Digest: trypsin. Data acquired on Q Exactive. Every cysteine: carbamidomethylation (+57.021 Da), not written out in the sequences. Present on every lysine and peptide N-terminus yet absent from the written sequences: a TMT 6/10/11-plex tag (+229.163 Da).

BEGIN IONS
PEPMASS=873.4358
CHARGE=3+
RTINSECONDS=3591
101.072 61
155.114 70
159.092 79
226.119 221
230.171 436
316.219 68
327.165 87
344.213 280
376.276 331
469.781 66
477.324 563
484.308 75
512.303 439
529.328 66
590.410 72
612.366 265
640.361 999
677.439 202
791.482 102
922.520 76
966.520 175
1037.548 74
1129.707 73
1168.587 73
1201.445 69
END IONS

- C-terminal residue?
  Lysine [K].

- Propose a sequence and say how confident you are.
  NPAQPQTPSNWMDMNSLTK
Probability correct: 99%
Also possible: none

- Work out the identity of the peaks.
  immonium Q 101.072
immonium W 159.092
QP internal 226.119
whole tag 230.171
a1 316.219
PQT internal 327.165
b1 344.213
y1 376.276
y2 477.324
a3 484.308
b3 512.303
y3 590.410
a4 612.366
b4 640.361
y4 677.439
y5 791.482
y6 922.520
b7 966.520
y7 1037.548
y8 1168.587